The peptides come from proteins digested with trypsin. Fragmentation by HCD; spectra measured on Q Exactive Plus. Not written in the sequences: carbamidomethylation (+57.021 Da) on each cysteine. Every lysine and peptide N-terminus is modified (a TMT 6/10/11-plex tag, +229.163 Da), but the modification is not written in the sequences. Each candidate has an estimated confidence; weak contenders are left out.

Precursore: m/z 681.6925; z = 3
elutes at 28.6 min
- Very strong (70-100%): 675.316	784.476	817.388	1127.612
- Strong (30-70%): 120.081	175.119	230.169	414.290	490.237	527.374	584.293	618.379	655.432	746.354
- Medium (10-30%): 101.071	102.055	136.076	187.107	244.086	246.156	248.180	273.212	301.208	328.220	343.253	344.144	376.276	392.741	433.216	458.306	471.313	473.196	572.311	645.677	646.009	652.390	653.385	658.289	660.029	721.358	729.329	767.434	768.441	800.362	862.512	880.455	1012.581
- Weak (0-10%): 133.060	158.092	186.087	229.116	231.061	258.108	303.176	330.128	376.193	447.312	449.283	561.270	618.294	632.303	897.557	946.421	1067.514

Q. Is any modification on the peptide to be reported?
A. Modifications to report: none.

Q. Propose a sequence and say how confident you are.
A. AILQELDDVAAGQGGSRN
Confidence: high, 99%

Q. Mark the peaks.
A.
mz,ion
101.071,Q immonium
102.055,E immonium
133.060,y1
158.092,internal-GQ-CO
186.087,internal-GQ
229.116,internal-LD
230.169,tag ion
231.061,internal-DD
258.108,internal-QE
273.212,a1
301.208,b1
330.128,internal-DDV
344.144,internal-LDD
376.193,y3
414.290,b2
433.216,y4
490.237,y5
527.374,b3
618.294,y6
655.432,b4
658.289,y7-NH3
675.316,y7
729.329,y8-NH3
746.354,y8
784.476,b5
800.362,y9-NH3
817.388,y9
897.557,b6
1012.581,b7
1127.612,b8

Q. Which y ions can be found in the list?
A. y1, y3, y4, y5, y6, y7, y8 and y9.

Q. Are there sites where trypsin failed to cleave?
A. 1 in total, after R17.

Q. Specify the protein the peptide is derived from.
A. DNA-directed RNA polymerase sigma-70 factor (sigT, A0A222ES86), residues 184 to 201.

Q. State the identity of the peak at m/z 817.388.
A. m/z 817.388 is y9: the last 9 residues (AAGQGGSRN), charge 1+.